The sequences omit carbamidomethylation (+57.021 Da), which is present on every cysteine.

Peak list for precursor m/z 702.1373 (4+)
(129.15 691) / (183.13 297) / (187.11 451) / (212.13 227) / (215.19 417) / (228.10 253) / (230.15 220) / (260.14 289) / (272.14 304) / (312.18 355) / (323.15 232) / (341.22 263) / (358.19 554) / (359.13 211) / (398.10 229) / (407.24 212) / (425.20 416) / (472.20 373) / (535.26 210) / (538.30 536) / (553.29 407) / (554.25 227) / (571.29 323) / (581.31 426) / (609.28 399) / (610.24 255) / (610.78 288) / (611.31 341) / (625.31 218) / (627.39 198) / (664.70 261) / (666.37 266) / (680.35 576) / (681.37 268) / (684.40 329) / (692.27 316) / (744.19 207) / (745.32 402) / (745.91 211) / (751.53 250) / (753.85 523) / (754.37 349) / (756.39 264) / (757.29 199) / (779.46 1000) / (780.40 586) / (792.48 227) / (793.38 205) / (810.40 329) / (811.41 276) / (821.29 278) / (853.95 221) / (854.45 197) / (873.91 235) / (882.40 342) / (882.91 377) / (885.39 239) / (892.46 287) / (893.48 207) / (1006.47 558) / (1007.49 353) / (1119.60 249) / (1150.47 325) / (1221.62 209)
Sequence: MKPITILGSTGSIGTQTLNIVAHNPNK
Match confidence: 99%
Modified residues: none; Elemental formula: C122H209N35O38S; Theoretical neutral mass: 2804.5218 Da; Cleavages seen: 16 of 26; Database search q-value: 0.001; Cleavage: one end was not made by the enzyme
Fragment matches:
m/z 129.15: y1-H2O
m/z 260.14: b2
m/z 358.19: y3
m/z 472.20: y4
m/z 553.29: b5-H2O
m/z 571.29: b5
m/z 609.28: y5
m/z 610.78: y11++
m/z 666.37: b6-H2O
m/z 680.35: y6
m/z 681.37: y6 13C
m/z 684.40: b6
m/z 753.85: y14++
m/z 779.46: y7
m/z 780.40: y7 13C
m/z 810.40: y15++
m/z 853.95: y16++
m/z 882.91: y17++
m/z 892.46: y8
m/z 893.48: y8 13C
m/z 1006.47: y9
m/z 1007.49: y9 13C
m/z 1119.60: y10

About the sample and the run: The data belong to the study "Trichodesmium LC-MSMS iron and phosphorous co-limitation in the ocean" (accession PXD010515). Sample species: Trichodesmium erythraeum IMS101. Sample details: strain: IMS101. Enzyme used for proteolysis: trypsin. These spectra were measured on Orbitrap Fusion. Fragment m/z values are accurate only to about 0.5.